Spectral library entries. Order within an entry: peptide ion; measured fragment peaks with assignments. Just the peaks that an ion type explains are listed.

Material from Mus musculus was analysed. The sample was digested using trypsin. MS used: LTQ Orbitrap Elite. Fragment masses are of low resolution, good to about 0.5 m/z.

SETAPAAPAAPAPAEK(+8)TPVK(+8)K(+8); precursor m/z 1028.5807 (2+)
```text
487.43  15 = y4
595.85  7 = y11(2+)
610.23  17 = b7-H2O
611.36  8 = b7-H2O M+1
628.38  9 = b7
715.12  28 = y14(2+)
724.63  14 = y6
750.78  11 = y15(2+)
870.32  8 = y18(2+)
920.73  29 = y19(2+)
1189.99  45 = y11
1191.06  7 = y11 M+1
1260.99  8 = y12
1428.99  100 = y14
1430.01  44 = y14 M+1
1570.91  14 = y16
```
Conf.: almost certain

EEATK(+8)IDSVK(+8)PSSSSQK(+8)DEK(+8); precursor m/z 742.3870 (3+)
```text
284.12  27 = y2
546.03  27 = y10-H2O(2+)
554.85  100 = y10(2+)
598.84  11 = b11-H2O(2+)
623.18  32 = y11(2+)
656.48  38 = y18(3+)
662.42  11 = b6-H2O
699.56  31 = y19(3+)
716.08  51 = y13(2+)
773.27  33 = y14(2+) or b15-H2O(2+)
777.50  10 = b7-H2O
795.63  12 = b7
821.23  12 = y15-H2O(2+)
830.10  58 = y15(2+)
898.24  30 = y16(2+)
904.89  11 = b17-H2O(2+)
914.32  14 = b17(2+)
948.46  16 = y17(2+)
962.46  71 = b18-H2O(2+)
971.67  88 = b18(2+)
981.77  15 = b9
983.98  24 = y18(2+)
1036.38  20 = b19(2+)
1099.69  14 = b10-H2O
1108.60  62 = y10
1109.71  23 = y10 M+1
```
Conf.: almost certain